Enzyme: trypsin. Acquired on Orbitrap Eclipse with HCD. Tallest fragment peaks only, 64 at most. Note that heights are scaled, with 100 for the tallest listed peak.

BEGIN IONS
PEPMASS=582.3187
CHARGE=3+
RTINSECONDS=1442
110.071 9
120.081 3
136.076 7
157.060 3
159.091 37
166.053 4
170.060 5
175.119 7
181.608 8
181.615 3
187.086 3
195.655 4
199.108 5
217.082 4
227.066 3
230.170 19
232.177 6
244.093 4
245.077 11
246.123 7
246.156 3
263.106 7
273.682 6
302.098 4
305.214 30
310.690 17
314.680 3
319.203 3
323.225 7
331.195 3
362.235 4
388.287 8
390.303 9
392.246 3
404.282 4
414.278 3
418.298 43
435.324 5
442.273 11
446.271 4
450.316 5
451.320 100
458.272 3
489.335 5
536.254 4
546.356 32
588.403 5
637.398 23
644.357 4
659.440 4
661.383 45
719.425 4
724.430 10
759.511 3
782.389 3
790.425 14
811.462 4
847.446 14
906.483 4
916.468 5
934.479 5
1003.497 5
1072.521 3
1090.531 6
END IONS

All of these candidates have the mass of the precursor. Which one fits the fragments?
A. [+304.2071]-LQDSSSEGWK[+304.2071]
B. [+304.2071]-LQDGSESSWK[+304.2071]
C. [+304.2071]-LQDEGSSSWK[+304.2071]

Choice C ([+304.2071]-LQDEGSSSWK[+304.2071]).

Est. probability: 99%
Peak labels: 451.320 (y1 +K[+304.2071]), 637.398 (y2 +W), 319.203 (y2^2), 724.430 (y3 +S), 811.462 (y4 +S), 418.298 (b1 +[+304.2071]-L), 546.356 (b2 +Q), 661.383 (b3 +D), 790.425 (b4 +E), 847.446 (b5 +G), 934.479 (b6 +S), 310.690 (y2-NH3^2), 644.357 (b3-NH3), 916.468 (b6-H2O), 1003.497 (b7-H2O), 1090.531 (b8-H2O), 390.303 (a1), 906.483 (a6), 217.082 (int DE-CO), 227.066 (int DE-H2O), 244.093 (int QD), 245.077 (int DE), 302.098 (int DEG), 159.091 (immonium W), 305.214 (cleaved tag)